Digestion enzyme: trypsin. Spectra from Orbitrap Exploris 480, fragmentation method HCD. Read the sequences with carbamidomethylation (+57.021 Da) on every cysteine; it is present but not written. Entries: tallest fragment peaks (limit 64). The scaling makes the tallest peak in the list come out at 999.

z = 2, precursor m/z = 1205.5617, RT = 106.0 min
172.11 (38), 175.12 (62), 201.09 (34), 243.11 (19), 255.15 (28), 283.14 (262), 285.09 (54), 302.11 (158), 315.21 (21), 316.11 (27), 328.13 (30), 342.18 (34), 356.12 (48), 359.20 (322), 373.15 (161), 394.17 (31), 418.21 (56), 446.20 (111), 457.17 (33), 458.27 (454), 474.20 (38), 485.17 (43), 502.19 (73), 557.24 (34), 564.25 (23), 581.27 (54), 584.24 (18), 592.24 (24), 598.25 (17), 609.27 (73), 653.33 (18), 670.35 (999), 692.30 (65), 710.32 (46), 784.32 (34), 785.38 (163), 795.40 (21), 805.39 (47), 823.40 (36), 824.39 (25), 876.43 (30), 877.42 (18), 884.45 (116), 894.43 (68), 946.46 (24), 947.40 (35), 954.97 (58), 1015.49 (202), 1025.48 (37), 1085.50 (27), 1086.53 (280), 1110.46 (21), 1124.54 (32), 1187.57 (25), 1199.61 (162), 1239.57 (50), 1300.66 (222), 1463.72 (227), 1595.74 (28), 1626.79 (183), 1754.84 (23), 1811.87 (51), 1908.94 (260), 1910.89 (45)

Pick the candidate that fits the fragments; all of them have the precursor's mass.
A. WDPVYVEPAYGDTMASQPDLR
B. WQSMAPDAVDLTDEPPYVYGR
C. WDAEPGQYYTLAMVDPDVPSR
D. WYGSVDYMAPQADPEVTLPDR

Best fit: C

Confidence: strong
Assigned peaks: 670.35 y(6), 458.27 y(4), 359.20 y(3), 1086.53 y(10), 283.14 int. PGQ, 1463.72 y(13), 1300.66 y(12), 1015.49 y(9), 1626.79 y(14), 785.38 y(7), 1199.61 y(11), 373.15 b(3), 302.11 b(2), 884.45 y(8), 446.20 int. PGQY, 609.27 int. PGQYY, 502.19 b(4), 175.12 y(1), 954.97 y(17)++, 1811.87 y(16), 805.39 y(14)-NH3++, 710.32 int. PGQYYT, 474.20 a(4), 947.40 b(8), 784.32 b(7), 201.09 int. AE, 342.18 y(3)-NH3, 316.11 int. DAE, 946.46 y(17)-NH3++, 1754.84 y(15), 1110.46 b(9)